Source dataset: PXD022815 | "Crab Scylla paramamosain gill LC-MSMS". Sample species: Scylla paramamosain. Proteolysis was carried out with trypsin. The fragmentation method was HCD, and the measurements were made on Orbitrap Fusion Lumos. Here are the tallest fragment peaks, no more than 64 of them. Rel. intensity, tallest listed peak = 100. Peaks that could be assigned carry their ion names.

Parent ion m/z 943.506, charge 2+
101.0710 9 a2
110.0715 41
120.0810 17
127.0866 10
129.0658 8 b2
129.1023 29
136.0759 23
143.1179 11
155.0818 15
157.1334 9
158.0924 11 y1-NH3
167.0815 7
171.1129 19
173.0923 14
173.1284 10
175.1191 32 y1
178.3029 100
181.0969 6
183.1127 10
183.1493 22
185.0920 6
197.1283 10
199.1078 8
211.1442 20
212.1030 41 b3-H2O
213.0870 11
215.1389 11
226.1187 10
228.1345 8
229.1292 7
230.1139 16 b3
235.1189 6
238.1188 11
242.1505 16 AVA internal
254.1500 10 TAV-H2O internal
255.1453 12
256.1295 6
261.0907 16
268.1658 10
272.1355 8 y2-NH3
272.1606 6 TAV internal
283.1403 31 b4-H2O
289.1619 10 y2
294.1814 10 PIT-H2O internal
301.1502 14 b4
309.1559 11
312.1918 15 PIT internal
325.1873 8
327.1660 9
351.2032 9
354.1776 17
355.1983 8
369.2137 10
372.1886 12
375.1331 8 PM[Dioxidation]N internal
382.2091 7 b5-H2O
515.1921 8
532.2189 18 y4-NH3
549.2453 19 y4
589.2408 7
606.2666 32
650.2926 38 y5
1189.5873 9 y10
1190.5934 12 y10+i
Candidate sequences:
  GATAVAILPITLDTPM[Dioxidation]NR - long shot, 35%